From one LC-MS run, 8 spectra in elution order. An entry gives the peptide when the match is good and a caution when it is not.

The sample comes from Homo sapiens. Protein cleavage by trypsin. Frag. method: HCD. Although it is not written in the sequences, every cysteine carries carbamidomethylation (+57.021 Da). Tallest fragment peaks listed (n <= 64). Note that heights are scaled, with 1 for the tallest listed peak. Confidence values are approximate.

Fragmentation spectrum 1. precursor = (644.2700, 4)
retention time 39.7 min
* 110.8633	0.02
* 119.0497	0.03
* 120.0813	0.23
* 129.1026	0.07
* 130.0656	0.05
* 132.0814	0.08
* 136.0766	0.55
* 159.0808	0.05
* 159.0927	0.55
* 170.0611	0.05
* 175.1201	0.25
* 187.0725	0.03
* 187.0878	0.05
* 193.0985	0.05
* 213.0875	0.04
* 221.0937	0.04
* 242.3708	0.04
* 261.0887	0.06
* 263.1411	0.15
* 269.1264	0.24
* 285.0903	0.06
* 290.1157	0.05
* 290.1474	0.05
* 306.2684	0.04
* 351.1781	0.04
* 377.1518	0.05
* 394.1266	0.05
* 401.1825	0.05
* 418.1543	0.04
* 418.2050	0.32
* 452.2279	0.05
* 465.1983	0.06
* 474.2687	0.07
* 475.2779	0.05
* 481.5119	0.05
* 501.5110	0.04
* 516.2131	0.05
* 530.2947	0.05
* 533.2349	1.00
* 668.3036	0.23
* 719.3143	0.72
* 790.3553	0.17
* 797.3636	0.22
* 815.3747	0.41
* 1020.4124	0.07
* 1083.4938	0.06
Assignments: 175.12 is y1 +R; 290.15 is y2 +D; 418.21 is y3 +Q; 533.23 is y4 +D; 719.31 is y5 +W; 790.36 is y6 +A; 1020.41 is y8 +DD; 351.18 is b3 +NVH; 452.23 is b4 +T; 668.30 is b6 +TD; 815.37 is b7 +F; 401.18 is y3-NH3; 516.21 is y4-NH3; 797.36 is b7-H2O; 187.07 is internal DA; 193.10 is internal GY-CO; 221.09 is internal GY; 394.13 is internal YDD; 465.20 is internal TTDF; 120.08 is imm. F; 136.08 is imm. Y; 159.09 is imm. W
Candidate sequences:
  NVHTTDFPGN(+0.98)YSGYDDAWDQDR [0.75]
  NVHTTDFPGNYSGYDDAWDQDR as its M+1 isotope [0.25]
A deamidated peptide is hard to tell from a heavier isotope of the unmodified one.

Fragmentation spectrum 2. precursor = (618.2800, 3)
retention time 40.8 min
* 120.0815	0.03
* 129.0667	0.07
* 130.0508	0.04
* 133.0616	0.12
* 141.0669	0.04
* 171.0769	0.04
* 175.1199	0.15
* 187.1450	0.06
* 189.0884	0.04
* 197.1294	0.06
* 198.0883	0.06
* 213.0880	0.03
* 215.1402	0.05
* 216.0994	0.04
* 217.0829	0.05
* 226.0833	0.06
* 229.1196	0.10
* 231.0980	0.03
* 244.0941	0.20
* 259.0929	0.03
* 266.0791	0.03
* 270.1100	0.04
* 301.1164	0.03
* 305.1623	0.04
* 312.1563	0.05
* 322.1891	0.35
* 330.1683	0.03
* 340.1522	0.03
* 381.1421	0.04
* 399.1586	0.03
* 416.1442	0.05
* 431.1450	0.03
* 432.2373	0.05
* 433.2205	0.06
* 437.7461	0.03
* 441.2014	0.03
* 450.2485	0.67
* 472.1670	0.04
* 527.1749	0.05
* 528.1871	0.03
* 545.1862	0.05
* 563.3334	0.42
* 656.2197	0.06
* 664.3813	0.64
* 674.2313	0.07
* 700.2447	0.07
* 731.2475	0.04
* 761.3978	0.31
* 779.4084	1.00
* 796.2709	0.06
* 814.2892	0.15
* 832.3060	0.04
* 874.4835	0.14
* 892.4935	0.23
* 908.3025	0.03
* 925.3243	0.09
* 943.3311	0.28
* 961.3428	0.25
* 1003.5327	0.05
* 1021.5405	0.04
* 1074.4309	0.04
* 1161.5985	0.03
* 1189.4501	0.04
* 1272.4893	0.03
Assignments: 175.12 is y1 +R; 322.19 is y2 +F; 450.25 is y3 +Q; 563.33 is y4 +L; 664.38 is y5 +T; 779.41 is y6 +D; 892.49 is y7 +I; 1021.54 is y8 +E; 244.09 is b2 +N(+0.98)Q; 301.12 is b3 +G; 416.14 is b4 +D; 545.19 is b5 +E; 674.23 is b6 +E; 731.25 is b7 +G; 832.31 is b8 +T; 961.34 is b9 +E; 1074.43 is b10 +I; 1189.45 is b11 +D; 305.16 is y2-NH3; 432.24 is y3-H2O; 433.22 is y3-NH3; 761.40 is y6-H2O; 874.48 is y7-H2O; 437.75 is y7-H2O(2+); 1003.53 is y8-H2O; 1161.60 is y10-H2O; 226.08 is b2-H2O; 527.17 is b5-H2O; 656.22 is b6-H2O; 814.29 is b8-H2O; 943.33 is b9-H2O; 1272.49 is b12-H2O; 216.10 is a2; 187.15 is internal TL-CO; 189.09 is internal DT-CO; 197.13 is internal TL-H2O; 213.09 is internal TE-H2O; 215.14 is internal TL; 217.08 is internal DT; 229.12 is internal ID; 231.10 is internal TE; 259.09 is internal EE; 312.16 is internal IDT-H2O; 330.17 is internal IDT; 431.15 is internal GDEE; 120.08 is imm. F
Candidate sequences:
  N(+0.98)QGDEEGTEIDTLQFR [0.98]
Mods: deamidation on N1 | Calculated mass: 1851.8123 Da | Mass error: +3.2 ppm | Bond coverage: 14 of 15 | Residues the ladder does not order: N1-Q2

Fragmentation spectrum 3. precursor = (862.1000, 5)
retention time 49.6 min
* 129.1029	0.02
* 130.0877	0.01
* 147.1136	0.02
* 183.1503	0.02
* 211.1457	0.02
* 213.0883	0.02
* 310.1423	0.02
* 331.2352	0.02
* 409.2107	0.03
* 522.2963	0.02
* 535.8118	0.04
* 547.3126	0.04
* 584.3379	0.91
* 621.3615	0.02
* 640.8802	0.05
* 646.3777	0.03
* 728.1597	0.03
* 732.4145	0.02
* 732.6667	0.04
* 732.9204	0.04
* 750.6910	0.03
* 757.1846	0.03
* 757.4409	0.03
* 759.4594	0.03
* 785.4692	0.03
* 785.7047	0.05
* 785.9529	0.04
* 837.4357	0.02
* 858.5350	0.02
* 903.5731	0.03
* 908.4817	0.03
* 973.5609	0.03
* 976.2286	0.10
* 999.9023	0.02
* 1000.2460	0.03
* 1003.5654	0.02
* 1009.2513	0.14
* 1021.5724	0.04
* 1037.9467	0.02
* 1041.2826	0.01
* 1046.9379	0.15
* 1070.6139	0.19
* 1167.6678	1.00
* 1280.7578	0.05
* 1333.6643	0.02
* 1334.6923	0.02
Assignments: 147.11 is y1 +K; 331.24 is y3 +AI; 547.31 is y5 +SE; 646.38 is y6 +V; 759.46 is y7 +L; 858.54 is y8 +V; 973.56 is y9 +D; 1070.61 is y10 +P; 535.81 is y10(2+); 1167.67 is y11 +P; 584.34 is y11(2+); 1280.76 is y12 +L; 640.88 is y12(2+); 903.57 is b15(2+); 976.23 is b25(3+); 1009.25 is b26(3+) +V; 1046.94 is b27(3+) +L; 129.10 is y1-H2O; 130.09 is y1-NH3; 183.15 is internal LP-CO; 211.15 is internal LP; 213.09 is internal PD; 310.14 is internal PPD; 409.21 is internal PPDV; 522.30 is internal PPDVL; 621.36 is internal PPDVLV
Candidate sequences:
  NEKLKKVVRLARVRDHYIFSVESTGVLPPDVLVSEAIK as its M+1 isotope [0.90]
Mods: none | Calculated mass: 4304.4373 Da | Bond coverage: 12 of 37 | Residues the ladder does not order: N1-D15, H16-G25, S34-E35, A36-I37

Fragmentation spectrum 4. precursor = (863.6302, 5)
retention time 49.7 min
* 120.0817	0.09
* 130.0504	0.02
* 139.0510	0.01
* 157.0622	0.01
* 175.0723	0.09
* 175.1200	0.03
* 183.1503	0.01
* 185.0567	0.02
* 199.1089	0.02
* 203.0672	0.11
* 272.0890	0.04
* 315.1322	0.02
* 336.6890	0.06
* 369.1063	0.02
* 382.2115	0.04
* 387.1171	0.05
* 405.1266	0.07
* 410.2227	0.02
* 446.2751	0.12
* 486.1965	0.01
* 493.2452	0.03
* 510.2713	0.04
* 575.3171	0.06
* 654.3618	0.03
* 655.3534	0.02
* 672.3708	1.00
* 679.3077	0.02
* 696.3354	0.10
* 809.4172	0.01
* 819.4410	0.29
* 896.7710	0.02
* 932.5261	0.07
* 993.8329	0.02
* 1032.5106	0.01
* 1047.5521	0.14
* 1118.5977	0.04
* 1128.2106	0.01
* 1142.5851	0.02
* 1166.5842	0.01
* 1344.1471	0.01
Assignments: 175.12 is y1 +R; 446.28 is y4 +GTI; 575.32 is y5 +E; 672.37 is y6 +P; 336.69 is y6(2+); 819.44 is y7 +F; 410.22 is y7(2+); 932.53 is y8 +L; 1047.55 is y9 +D; 1118.60 is y10 +A; 203.07 is b2 +DS; 405.13 is b4 +SD; 1344.15 is b22(2+); 1128.21 is b29(3+); 654.36 is y6-H2O; 185.06 is b2-H2O; 272.09 is b3-H2O; 387.12 is b4-H2O; 175.07 is a2; 315.13 is internal QAD; 382.21 is internal PLGN; 510.27 is internal PLGNQ; 120.08 is imm. F
Candidate sequences:
  DSSDPNELYVNHKVYTRHMTWIPLGNQADLFPEGTIR [0.90]
Mods: none | Calculated mass: 4313.0964 Da | Mass error: +4.2 ppm | Bond coverage: 11 of 36 | Residues the ladder does not order: D1-S2, S3-D4, P5-I22, P23-Q27, G34-I36

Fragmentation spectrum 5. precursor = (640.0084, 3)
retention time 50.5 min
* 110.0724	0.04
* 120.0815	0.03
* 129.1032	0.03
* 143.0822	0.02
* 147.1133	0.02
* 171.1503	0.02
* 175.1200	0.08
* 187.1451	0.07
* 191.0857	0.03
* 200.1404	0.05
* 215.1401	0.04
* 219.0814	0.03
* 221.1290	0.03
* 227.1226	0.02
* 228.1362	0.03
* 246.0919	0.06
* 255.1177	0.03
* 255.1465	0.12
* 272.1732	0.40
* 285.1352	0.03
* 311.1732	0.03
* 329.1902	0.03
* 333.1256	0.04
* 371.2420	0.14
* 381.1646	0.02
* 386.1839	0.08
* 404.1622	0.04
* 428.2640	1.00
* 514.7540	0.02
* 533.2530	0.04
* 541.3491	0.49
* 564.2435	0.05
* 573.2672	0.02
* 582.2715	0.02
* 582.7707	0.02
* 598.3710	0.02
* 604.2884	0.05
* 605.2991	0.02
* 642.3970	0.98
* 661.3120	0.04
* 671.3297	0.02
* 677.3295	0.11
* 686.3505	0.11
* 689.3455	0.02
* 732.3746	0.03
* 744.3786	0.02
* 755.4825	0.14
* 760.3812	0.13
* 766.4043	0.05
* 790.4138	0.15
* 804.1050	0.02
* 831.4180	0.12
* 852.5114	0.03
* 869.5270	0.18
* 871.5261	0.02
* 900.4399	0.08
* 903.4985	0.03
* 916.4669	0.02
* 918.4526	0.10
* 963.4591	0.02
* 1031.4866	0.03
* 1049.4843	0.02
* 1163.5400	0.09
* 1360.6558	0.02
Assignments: 175.12 is y1 +R; 272.17 is y2 +P; 371.24 is y3 +V; 428.26 is y4 +G; 541.35 is y5 +L; 642.40 is y6 +T; 755.48 is y7 +I; 869.53 is y8 +N; 386.18 is b3 +TFH; 533.25 is b4 +F; 604.29 is b5 +A; 661.31 is b6 +G; 760.38 is b7 +V; 831.42 is b8 +A; 918.45 is b9 +S; 1049.48 is b10 +M; 1163.54 is b11 +N; 582.27 is b11(2+); 255.15 is y2-NH3; 900.44 is b9-H2O; 1031.49 is b10-H2O; 573.27 is b11-H2O(2+); 221.13 is a2; 187.15 is internal IT-CO; 191.09 is internal SM-CO; 200.14 is internal NI-CO; 215.14 is internal IT; 219.08 is internal SM; 228.14 is internal NI; 246.09 is internal MN; 285.14 is internal FH; 333.13 is internal SMN; 404.16 is internal ASMN; 110.07 is imm. H; 120.08 is imm. F; 582.77 is b11(2+) 13C
Candidate sequences:
  TFHFAGVASMNITLGVPR [0.99]
Mods: none | Calculated mass: 1916.9931 Da | Mass error: +5.4 ppm | Bond coverage: 15 of 17 | Residues the ladder does not order: T1-H3

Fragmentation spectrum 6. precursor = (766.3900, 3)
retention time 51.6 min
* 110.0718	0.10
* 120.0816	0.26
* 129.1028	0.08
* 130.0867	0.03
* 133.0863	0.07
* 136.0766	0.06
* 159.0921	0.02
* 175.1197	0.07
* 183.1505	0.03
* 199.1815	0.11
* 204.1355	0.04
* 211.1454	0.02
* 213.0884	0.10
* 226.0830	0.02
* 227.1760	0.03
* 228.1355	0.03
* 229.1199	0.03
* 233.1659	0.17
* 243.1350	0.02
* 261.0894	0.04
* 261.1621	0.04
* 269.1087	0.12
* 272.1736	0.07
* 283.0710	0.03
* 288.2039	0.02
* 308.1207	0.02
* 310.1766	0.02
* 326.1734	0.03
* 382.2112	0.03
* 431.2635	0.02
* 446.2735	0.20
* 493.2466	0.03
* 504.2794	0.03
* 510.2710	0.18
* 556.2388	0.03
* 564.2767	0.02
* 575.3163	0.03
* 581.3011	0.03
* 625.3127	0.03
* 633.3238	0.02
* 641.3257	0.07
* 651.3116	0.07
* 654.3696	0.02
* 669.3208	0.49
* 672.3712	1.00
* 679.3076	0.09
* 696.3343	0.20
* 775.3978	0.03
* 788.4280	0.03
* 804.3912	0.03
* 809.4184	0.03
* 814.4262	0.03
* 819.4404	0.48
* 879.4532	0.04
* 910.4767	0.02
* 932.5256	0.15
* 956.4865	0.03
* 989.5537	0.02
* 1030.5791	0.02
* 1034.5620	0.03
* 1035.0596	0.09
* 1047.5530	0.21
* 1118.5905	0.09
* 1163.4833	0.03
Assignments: 175.12 is y1 +R; 288.20 is y2 +I; 446.27 is y4 +GT; 575.32 is y5 +E; 672.37 is y6 +P; 819.44 is y7 +F; 932.53 is y8 +L; 1047.55 is y9 +D; 1118.59 is y10 +A; 814.43 is y15(2+); 269.11 is b2 +HM; 556.24 is b4 +TW; 669.32 is b5 +I; 879.45 is b7 +PL; 625.31 is b11(2+); 651.31 is b5-H2O; 804.39 is b14-NH3(2+); 641.33 is a5; 183.15 is internal IP-CO; 211.15 is internal IP; 229.12 is internal DL; 233.17 is internal LF-CO; 261.16 is internal LF; 382.21 is internal PLGN; 510.27 is internal PLGNQ; 110.07 is imm. H; 120.08 is imm. F; 159.09 is imm. W
Candidate sequences:
  HMTWIPLGNQADLFPEGTIR as its M+1 isotope [0.80]

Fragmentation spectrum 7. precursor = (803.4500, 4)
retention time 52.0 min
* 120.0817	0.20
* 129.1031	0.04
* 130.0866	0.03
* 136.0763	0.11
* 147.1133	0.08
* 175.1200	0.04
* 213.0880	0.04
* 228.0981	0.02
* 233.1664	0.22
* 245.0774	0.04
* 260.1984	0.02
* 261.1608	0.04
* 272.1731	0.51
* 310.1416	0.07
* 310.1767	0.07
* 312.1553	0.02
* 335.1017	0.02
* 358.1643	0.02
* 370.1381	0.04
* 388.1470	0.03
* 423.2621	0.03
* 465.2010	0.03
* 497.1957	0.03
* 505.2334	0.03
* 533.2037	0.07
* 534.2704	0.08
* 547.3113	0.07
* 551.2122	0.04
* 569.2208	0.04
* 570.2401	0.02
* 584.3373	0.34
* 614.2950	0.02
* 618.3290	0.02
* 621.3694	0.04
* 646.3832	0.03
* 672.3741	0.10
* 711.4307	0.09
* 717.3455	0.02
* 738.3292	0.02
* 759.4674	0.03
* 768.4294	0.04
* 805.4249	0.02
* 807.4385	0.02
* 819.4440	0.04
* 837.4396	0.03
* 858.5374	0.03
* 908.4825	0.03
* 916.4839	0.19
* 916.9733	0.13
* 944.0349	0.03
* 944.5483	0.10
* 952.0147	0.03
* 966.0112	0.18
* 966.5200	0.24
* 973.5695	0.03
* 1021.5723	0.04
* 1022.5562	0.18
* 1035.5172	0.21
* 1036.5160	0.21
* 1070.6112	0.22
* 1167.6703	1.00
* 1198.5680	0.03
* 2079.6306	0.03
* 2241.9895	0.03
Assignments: 147.11 is y1 +K; 260.20 is y2 +I; 547.31 is y5 +SEA; 646.38 is y6 +V; 759.47 is y7 +L; 858.54 is y8 +V; 973.57 is y9 +D; 1070.61 is y10 +P; 1167.67 is y11 +P; 584.34 is y11(2+); 711.43 is b6; 837.44 is b14(2+); 916.48 is b16(2+) +TG; 966.01 is b17(2+) +V; 1022.56 is b18(2+) +L; 129.10 is y1-H2O; 130.09 is y1-NH3; 213.09 is internal PD; 233.17 is internal IF-CO; 261.16 is internal IF; 310.14 is internal PPD; 312.16 is internal PDV; 120.08 is imm. F; 136.08 is imm. Y; 966.52 is b17(2+) 13C
Candidate sequences:
  LARVRDHYIFSVESTGVLPPDVLVSEAIK [0.90]
Mods: none | Calculated mass: 3209.7448 Da | Mass error: +8.1 ppm | Bond coverage: 13 of 28 | Residues the ladder does not order: L1-D6, H7-S14, T15-G16, S25-A27

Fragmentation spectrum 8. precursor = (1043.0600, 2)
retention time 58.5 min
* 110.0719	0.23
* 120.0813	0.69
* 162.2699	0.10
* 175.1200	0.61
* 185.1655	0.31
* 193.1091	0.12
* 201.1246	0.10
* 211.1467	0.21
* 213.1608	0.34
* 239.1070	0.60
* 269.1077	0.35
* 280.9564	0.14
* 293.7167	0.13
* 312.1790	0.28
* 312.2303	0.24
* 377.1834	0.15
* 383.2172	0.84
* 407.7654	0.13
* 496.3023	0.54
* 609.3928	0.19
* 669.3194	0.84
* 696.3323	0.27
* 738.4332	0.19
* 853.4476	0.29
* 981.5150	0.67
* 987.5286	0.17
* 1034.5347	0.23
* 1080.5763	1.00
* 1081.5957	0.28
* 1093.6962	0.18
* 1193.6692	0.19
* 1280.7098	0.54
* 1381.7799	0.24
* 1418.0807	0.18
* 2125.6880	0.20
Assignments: 175.12 is y1 +R; 312.18 is y2 +H; 383.22 is y3 +A; 496.30 is y4 +L; 609.39 is y5 +I; 738.43 is y6 +E; 853.45 is y7 +D; 981.52 is y8 +Q; 1080.58 is y9 +V; 1193.67 is y10 +I; 1280.71 is y11 +S; 213.16 is b2 +VL; 312.23 is b3 +V; 987.53 is b9-H2O; 185.17 is a2; 1034.53 is p-NH3(2+); 201.12 is internal SI; 110.07 is imm. H
Candidate sequences:
  VLVYN(+0.98)NTSIVQDEILAHR [0.75]
  VLVYNN(+0.98)TSIVQDEILAHR [0.20]
The fragments leave the site open.